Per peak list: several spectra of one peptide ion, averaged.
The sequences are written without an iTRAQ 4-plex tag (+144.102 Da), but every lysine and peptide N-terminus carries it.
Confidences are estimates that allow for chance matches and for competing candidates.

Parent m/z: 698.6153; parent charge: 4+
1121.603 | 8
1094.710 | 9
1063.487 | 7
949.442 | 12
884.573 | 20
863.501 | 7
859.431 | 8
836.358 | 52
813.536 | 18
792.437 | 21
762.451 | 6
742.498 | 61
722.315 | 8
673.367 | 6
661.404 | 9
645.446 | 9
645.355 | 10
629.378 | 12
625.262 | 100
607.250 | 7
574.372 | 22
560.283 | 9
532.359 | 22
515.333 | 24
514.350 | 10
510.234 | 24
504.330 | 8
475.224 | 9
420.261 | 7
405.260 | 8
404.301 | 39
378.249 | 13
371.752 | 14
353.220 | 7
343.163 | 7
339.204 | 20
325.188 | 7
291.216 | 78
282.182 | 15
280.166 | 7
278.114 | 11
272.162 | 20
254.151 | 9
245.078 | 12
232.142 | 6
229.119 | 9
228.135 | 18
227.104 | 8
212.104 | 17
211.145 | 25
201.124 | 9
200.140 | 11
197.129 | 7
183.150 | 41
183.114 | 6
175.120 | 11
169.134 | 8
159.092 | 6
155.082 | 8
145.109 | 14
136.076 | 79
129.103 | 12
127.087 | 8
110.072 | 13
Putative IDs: {"SYDDPNINLDEYNPLAAPIQIK": 0.99}
Modified residues: only the fixed ones
Theoretical neutral mass: 2790.4320 Da
Explained intensity: 74%
Bonds covered: 15 of 21
Matched peaks: 136.076 -> imm(Y) | 145.109 -> tag ion | 183.150 -> int PL-CO | 200.140 -> int NI-CO | 201.124 -> int LD-CO | 211.145 -> int PL | 212.104 -> int PN | 228.135 -> int NI | 229.119 -> int LD | 232.142 -> b1 | 245.078 -> int DE | 278.114 -> int YN | 282.182 -> int PLA | 291.216 -> y1 | 325.188 -> int PNI | 339.204 -> int PIQ | 343.163 -> int NLD | 353.220 -> int PLAA | 371.752 -> y5^2+ | 404.301 -> y2 | 510.234 -> b3 | 514.350 -> y3-H2O | 515.333 -> y3-NH3 | 532.359 -> y3 | 607.250 -> b4-H2O | 625.262 -> b4 | 645.446 -> y4 | 722.315 -> b5 | 742.498 -> y5 | 813.536 -> y6 | 836.358 -> b6 | 884.573 -> y7 | 949.442 -> b7 | 1063.487 -> b8 | 1094.710 -> y9

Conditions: The sample was prepared from Plasmodium falciparum. Fragmentation used: HCD.